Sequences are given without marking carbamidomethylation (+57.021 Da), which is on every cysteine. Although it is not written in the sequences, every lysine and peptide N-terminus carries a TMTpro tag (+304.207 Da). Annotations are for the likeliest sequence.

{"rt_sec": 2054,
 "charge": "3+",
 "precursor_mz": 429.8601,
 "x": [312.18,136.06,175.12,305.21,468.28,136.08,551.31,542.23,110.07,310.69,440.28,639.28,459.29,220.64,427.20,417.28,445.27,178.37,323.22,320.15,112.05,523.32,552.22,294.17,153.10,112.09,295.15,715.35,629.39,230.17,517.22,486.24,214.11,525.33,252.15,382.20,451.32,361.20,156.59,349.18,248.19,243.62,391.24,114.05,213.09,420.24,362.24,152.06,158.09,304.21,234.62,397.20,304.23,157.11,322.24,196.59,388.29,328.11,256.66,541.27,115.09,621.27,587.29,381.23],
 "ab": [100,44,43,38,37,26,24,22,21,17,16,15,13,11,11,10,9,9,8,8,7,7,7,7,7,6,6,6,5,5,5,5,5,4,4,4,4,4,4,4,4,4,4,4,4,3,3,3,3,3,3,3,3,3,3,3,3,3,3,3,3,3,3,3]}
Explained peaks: 175.12 y1, 312.18 y2, 156.59 y2++, 427.20 y3, 214.11 y3++, 542.23 y4, 639.28 y5, 320.15 y5++, 468.28 b1, 157.11 y1-H2O, 158.09 y1-NH3, 294.17 y2-H2O, 295.15 y2-NH3, 621.27 y5-H2O, 551.31 b2-H3PO4, 440.28 a1, 397.20 parent-H3PO4+++, 213.09 int PD, 328.11 int PDD, 110.07 imm(H), 112.09 imm(R-NH3), 136.08 imm(Y), 305.21 tag ion
Candidates, best first:
1. YT[Phospho]PDDHR [0.99]
Elemental formula: C46[13C]7H80N13[15N]2O20P
Calculated mass: 1286.5617 Da
Error: -2.5 ppm
Bond coverage: 6 of 6
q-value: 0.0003
Observed mass: 1286.558 Da

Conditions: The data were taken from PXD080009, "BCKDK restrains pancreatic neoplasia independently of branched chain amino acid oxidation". Sample origin: Mus musculus. Recorded for this sample: material: pancreas tissue; extract: phosphopeptide enrichment (Fe-NTA). Cleaved with trypsin. How were the spectra acquired? On Orbitrap Fusion Lumos, using HCD.